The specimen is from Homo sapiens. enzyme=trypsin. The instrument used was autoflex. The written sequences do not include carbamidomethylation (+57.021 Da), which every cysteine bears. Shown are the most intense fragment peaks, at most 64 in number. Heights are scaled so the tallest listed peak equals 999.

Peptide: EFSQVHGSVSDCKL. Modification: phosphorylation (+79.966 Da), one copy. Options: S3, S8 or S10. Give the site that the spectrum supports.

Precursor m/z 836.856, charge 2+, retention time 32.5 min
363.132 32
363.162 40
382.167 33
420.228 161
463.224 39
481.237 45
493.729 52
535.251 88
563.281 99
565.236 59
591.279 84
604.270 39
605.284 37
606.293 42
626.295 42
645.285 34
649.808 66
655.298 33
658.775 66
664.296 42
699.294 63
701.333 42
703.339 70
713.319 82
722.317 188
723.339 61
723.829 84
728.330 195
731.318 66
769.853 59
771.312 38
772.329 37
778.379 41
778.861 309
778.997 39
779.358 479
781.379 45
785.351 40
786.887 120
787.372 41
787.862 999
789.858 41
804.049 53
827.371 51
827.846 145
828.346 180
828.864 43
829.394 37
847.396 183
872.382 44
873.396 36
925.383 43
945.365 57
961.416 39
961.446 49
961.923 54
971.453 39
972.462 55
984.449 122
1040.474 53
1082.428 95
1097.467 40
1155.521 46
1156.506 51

The ion evidence from b8 at 872.382 and b9 at 971.453 matches a modified S10 and not a modification on S8. The signal assigned to b5 at 591.279, b6 at 728.330 and y9 at 1082.428 is compatible with S10 and not with S3. Position of the modification: S10. Written out: EFSQVHGSVS(+79.97)DCKL.

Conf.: near certain, 99%
Fragment assignments: 363.162 (int(FSQ)), 420.228 (y3), 535.251 (y4), 563.281 (a5), 591.279 (b5), 604.270 (y5-H3PO4), 606.293 (y11-H3PO4++), 649.808 (y12-H3PO4++), 703.339 (y6-H3PO4), 722.317 (b13-H3PO4++), 723.339 (y13-H3PO4++), 728.330 (b6), 771.312 (b13++), 772.329 (y13++), 785.351 (b7), 787.862 (precursor-H3PO4++), 827.846 (precursor-H2O++), 828.346 (precursor-NH3++), 847.396 (y8-H3PO4), 872.382 (b8), 945.365 (y8), 971.453 (b9), 984.449 (y9-H3PO4), 1040.474 (b10-H3PO4), 1082.428 (y9)